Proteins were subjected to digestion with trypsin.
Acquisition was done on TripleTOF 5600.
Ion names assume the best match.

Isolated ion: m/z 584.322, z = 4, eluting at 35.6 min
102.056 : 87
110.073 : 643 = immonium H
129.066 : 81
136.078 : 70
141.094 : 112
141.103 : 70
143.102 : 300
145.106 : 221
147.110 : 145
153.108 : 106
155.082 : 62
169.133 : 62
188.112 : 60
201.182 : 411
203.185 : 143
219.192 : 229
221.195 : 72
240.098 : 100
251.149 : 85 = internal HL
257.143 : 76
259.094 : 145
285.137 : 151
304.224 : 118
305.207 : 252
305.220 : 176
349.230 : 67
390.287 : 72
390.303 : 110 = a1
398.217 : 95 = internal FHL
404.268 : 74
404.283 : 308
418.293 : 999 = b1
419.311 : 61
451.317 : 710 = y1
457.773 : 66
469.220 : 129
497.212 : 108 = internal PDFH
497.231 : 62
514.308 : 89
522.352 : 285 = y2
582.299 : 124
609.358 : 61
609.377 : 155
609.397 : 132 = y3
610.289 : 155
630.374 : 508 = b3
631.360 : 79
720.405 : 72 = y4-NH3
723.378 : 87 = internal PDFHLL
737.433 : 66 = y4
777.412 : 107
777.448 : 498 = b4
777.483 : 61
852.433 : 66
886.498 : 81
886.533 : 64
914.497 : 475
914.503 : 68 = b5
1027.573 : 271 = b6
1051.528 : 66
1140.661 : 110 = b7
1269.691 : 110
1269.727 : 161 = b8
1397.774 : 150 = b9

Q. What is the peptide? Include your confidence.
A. [iTRAQ8plex]-IPDFHLLEQAEQSAK[iTRAQ8plex] 99%

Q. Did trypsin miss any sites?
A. Zero missed sites.

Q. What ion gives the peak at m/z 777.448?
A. Ion b4 is the peak at m/z 777.448: the first 4 residues (IPDF), charge 1+.

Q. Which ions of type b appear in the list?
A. b1, b3, b4, b5, b6, b7, b8 and b9.

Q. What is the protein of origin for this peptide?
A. Ribonuclease (Ahy_A08g041069, A0A445C1J4), residues 693 to 707; it is shared, with other genes numbering 1.